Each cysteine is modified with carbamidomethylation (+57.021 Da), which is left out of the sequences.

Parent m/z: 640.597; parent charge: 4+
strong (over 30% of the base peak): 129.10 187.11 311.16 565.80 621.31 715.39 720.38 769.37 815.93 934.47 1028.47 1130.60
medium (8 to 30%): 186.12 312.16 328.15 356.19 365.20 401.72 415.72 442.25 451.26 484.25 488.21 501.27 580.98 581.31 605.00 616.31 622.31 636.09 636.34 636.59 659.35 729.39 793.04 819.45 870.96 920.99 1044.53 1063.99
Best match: DRSEKLTVDSGKLPVDVVHRPPD [confident, 99%]
Mods: none
Molecular formula: C110H183N33O37
Bonds covered: 13 of 22
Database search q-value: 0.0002
Source protein: Uncharacterized protein LOC113496134 (LOC113496134, A0A7E5VRY9)
Residues: 1028-1050
Order not shown by the fragments: D1-E4, S10-L13, P14-V15, P21-D23
Peaks accounted for: int(GK) (186.12); y5++ (311.16); int(PVD) (312.16); y3 (328.15); b6-H2O++ (356.19); b6++ (365.20); b7++ (415.72); y4 (484.25); b4 (488.21); y10++ (565.80); b16+++ (580.98); b16+++ isotope (581.31); b5 (616.31); y5 (621.31); precursor-H2O++++ (636.09); precursor-NH3++++ (636.34); precursor-NH3++++ isotope (636.59); b13++ (715.39); y6 (720.38); b6 (729.39); y15++ (815.93); y7 (819.45); b16++ (870.96); y8 (934.47); b9 (1044.53); y10 (1130.60)

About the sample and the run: The sample derives from Trichoplusia ni. The peptides come from proteins digested with Asp-N. Acquired on Orbitrap Exploris 480 with HCD.